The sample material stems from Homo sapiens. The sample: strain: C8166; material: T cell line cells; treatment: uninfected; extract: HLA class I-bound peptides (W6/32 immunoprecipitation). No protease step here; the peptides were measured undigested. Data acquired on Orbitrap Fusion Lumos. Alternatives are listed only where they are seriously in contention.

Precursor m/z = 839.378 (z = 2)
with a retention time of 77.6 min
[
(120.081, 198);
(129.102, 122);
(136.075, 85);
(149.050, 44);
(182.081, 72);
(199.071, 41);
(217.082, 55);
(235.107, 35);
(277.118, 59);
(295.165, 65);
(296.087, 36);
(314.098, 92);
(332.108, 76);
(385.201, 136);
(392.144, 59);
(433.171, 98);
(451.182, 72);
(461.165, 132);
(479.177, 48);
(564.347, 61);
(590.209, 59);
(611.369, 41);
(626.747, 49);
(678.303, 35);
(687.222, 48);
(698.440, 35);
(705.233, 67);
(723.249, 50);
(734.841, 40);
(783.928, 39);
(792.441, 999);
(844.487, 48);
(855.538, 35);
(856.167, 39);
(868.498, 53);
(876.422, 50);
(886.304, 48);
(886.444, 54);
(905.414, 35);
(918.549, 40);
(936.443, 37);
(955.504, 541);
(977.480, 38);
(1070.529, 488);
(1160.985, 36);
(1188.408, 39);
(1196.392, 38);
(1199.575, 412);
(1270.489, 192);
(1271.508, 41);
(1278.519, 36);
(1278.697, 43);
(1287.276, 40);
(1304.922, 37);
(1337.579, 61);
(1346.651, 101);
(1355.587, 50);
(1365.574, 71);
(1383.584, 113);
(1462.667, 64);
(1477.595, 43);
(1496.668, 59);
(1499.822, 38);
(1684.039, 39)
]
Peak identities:
- 182.081: y1+ +Y
- 295.165: y2+ +L
- 564.347: y4+ +RI
- 792.441: y6+ +PM
- 955.504: y7+ +Y
- 1070.529: y8+ +D
- 1199.575: y9+ +E
- 1346.651: y10+ +F
- 217.082: b2+ +ES
- 332.108: b3+ +D
- 479.177: b4+ +F
- 723.249: b6+ +ED
- 886.304: b7+ +Y
- 1270.489: b10+ +PMR
- 1383.584: b11+ +I
- 1496.668: b12+ +L
- 199.071: b2-H2O+
- 314.098: b3-H2O+
- 461.165: b4-H2O+
- 590.209: b5-H2O+
- 705.233: b6-H2O+
- 626.747: b10-H2O++
- 1365.574: b11-H2O+
- 451.182: a4+
- 1355.587: a11+
- 277.118: FE internal
- 385.201: PMR internal
- 392.144: DFE internal
- 611.369: PMRIL internal
- 120.081: Imm-F
- 136.075: Imm-Y
Peptide matches:
- ESDFEDYPMRILY (very high)
Modified residues: none
Calculated mass: 1676.7392 Da
Matched intensity: 75%
Source protein: Spindle and kinetochore-associated protein 3 (SKA3, Q8IX90)
Residues: 33-45
Taxon: Homo sapiens